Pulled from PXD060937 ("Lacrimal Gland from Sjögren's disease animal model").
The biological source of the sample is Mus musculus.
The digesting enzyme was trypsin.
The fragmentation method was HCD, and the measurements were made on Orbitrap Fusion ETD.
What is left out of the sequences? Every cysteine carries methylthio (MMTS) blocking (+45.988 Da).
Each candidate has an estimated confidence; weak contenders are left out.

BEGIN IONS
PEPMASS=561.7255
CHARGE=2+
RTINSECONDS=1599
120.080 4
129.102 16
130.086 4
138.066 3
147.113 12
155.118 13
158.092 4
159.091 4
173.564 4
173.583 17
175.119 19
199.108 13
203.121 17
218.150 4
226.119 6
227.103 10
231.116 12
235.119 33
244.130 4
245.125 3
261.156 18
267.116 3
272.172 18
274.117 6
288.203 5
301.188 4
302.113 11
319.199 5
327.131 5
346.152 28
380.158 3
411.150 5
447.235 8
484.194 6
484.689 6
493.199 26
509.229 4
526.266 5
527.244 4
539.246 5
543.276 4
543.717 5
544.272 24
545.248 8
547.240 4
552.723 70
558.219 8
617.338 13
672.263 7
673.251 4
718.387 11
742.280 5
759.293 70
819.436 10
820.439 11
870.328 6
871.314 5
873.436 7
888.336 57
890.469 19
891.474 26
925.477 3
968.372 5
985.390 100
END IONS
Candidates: {"HPESNFCSR": "secure, 99%"}
Mods: only the fixed ones
Monoisotopic mass: 1121.4382 Da
Precursor error: -1.6 ppm
Matched intensity: 57%
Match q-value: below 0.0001
Species: Mus musculus
Precursor neutral mass: 1121.436 Da
Order not fixed by the main ion series: C7-S8
Peak annotations: 175.12 y1, 411.15 y3, 558.22 y4, 672.26 y5, 759.29 y6, 888.34 y7, 985.39 y8, 493.20 y8²⁺, 235.12 b2, 158.09 y1-NH3, 245.13 y2-NH3, 870.33 y7-H2O, 871.31 y7-NH3, 968.37 y8-NH3, 484.19 y8-H2O²⁺, 484.69 y8-NH3²⁺, 346.15 b3-H2O, 274.12 b5-H2O²⁺, 552.72 parent-H2O²⁺, 199.11 internal-PE-CO, 227.10 internal-PE, 120.08 immonium F
Probable co-eluting peptide: VMATTGGTNLR (2+, m/z 560.79): 231.12 b2, 288.20 y2, 617.34 y6, 718.39 y7, 819.44 y8, 890.47 y9